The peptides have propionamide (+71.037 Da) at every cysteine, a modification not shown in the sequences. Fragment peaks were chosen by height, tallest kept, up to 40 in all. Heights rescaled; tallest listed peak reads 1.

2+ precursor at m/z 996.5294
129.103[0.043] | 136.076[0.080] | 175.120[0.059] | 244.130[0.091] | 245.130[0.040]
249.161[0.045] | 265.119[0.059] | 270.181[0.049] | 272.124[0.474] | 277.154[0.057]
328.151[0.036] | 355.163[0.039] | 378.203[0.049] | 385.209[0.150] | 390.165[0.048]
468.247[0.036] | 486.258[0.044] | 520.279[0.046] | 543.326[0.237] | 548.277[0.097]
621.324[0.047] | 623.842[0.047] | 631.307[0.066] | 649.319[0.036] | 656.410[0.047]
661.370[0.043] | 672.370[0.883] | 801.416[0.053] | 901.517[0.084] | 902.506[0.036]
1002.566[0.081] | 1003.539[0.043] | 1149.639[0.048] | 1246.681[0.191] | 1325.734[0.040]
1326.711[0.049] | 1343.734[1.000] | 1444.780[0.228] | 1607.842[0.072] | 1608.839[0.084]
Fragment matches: 175.120 [y1], 543.326 [y5], 656.410 [y6], 901.517 [y9], 1002.566 [y10], 1149.639 [y11], 1246.681 [y12], 623.842 [y12++], 1343.734 [y13], 672.370 [y13++], 1444.780 [y14], 1607.842 [y15], 272.124 [b3], 385.209 [b4], 548.277 [b5], 649.319 [b6], 1325.734 [y13-H2O], 1326.711 [y13-NH3], 631.307 [b6-H2O], 244.130 [a3], 520.279 [a5], 621.324 [a6], 245.130 [internal PF], 249.161 [internal IY-CO], 265.119 [internal YT], 270.181 [internal GVI], 277.154 [internal IY], 378.203 [internal IYT], 136.076 [imm Y], 1608.839 [y15 13C]
Best match: DGVIYTPPFTSSALPGITR - firm
Chemical formula: C91H142N22O28 | Intensity explained: 91% | Bonds covered: 11 of 18 | Observed mass: 1991.044 Da

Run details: The protease used was trypsin. The peptides were measured on Q Exactive.